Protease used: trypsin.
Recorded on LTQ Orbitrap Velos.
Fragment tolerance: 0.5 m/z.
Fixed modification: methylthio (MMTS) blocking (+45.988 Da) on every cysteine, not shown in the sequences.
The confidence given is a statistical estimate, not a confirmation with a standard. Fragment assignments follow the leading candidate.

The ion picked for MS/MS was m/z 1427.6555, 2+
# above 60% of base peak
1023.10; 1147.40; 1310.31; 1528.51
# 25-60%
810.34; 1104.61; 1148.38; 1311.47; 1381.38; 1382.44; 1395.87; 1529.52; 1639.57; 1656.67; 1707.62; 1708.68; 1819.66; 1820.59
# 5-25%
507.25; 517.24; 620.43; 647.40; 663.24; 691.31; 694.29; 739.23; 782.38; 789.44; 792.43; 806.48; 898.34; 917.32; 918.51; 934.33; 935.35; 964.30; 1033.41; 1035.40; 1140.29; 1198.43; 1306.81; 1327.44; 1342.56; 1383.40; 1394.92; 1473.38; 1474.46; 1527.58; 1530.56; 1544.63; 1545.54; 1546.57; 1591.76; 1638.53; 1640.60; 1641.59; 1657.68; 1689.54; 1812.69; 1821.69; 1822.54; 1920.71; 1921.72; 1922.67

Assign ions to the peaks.
  1147.40 y11
  1310.31 y12
  1023.10 y18^2+
  1528.51 y14
  1381.38 y13
  1656.67 y15
  1104.61 y19^2+
  1529.52 y14 isotope
  1311.47 y12 isotope
  1819.66 y16
  810.34 b7
  1382.44 y13 isotope
  1820.59 y16 isotope
  1148.38 y11 isotope
  1707.62 b14
  1639.57 y15-NH3
  1708.68 b14 isotope
  1033.41 y10
  1544.63 b13
  806.48 y8
  1920.71 b16
  691.31 y7
  507.25 y5
  1921.72 b16 isotope
  934.33 y9
  1306.81 y23^2+
  1657.68 y15 isotope
  1545.54 b13 isotope
  620.43 y6
  792.43 b7-H2O
  1198.43 b10
  1474.46 b12 isotope
  782.38 a7
  1473.38 b12
  917.32 y9-NH3
  1527.58 b13-NH3
  1035.40 b9
  1689.54 b14-H2O
  1640.60 y15-NH3 isotope

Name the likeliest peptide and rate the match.
LEFADAYPQYQFAYNVQDAITGDSK [90%]